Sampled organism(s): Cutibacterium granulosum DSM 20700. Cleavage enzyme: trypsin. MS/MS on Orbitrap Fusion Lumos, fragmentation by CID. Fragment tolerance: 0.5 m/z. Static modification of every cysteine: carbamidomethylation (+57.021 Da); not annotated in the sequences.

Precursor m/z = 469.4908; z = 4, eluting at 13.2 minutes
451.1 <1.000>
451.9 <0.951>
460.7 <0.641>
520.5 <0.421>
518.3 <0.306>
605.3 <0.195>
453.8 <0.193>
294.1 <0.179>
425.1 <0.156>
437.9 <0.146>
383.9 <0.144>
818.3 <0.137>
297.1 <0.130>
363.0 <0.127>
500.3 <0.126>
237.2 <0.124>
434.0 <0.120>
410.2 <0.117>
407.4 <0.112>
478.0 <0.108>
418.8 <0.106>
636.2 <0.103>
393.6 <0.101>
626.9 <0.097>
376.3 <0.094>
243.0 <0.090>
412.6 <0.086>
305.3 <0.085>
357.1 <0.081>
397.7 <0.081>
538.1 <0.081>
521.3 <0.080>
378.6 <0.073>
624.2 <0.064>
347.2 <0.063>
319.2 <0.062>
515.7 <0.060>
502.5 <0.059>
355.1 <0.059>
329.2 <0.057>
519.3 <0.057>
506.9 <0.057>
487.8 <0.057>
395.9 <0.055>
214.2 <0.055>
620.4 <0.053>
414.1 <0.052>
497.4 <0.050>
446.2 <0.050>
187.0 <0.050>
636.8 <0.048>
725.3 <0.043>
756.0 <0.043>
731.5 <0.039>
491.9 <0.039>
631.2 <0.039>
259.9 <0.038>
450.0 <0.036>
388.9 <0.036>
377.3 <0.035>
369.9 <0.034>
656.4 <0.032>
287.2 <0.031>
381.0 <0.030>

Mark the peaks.
287.2 (b3); 418.8 (y10^2); 434.0 (b4); 518.3 (y6); 519.3 (y6 iso1); 520.5 (b11^2); 605.3 (y7); 626.9 (b14-H2O^2); 636.2 (b14^2)

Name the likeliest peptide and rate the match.
GKTM(ox)GHAGAIVSGSSGTAAAK
Estimated probability: 0.99